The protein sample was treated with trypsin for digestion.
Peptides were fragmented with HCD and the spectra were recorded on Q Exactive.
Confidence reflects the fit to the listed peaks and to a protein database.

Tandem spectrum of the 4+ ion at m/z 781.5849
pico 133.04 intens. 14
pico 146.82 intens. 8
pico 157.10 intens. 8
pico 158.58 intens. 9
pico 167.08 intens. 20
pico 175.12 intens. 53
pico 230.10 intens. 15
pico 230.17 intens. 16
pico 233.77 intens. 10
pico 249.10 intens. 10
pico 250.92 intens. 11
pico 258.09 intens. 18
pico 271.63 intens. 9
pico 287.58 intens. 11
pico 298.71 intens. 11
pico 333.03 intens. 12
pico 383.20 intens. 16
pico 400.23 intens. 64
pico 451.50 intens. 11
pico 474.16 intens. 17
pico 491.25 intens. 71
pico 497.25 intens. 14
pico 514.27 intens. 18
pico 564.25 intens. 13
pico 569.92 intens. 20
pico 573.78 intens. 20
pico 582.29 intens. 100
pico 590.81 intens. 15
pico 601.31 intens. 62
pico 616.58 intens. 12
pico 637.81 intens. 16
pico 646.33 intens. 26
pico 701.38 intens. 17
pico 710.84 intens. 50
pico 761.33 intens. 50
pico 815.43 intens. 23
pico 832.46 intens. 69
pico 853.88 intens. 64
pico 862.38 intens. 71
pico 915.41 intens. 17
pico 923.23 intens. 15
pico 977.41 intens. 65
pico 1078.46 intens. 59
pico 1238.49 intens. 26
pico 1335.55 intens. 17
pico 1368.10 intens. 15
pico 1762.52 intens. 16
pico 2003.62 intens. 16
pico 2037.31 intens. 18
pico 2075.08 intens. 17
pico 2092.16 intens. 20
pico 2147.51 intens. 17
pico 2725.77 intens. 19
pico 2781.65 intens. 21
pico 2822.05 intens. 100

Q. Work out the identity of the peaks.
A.
  175.12 y1
  400.23 y3
  514.27 y4
  601.31 y5
  761.33 y6
  862.38 y7
  977.41 y8
  1078.46 y9
  1238.49 y10
  1335.55 y11
  491.25 b2
  701.38 b4
  815.43 b5
  383.20 y3-NH3
  497.25 y4-NH3
  230.10 int. C[Carbamidomethyl]P-CO
  258.09 int. C[Carbamidomethyl]P
  474.16 int. PC[Carbamidomethyl]TD
  133.04 immonium C(cam)
  230.17 whole tag

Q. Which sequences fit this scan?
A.
1. [TMT6plex]-TC[Carbamidomethyl]PLNM[Oxidation]QHQEC[Carbamidomethyl]GSPC[Carbamidomethyl]TDTC[Carbamidomethyl]SNPQR, probability 90%

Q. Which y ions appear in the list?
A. y1, y3, y4, y5, y6, y7, y8, y9, y10 and y11.

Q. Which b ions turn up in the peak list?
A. b2, b4 and b5.

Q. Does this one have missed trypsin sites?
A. No missed cleavages.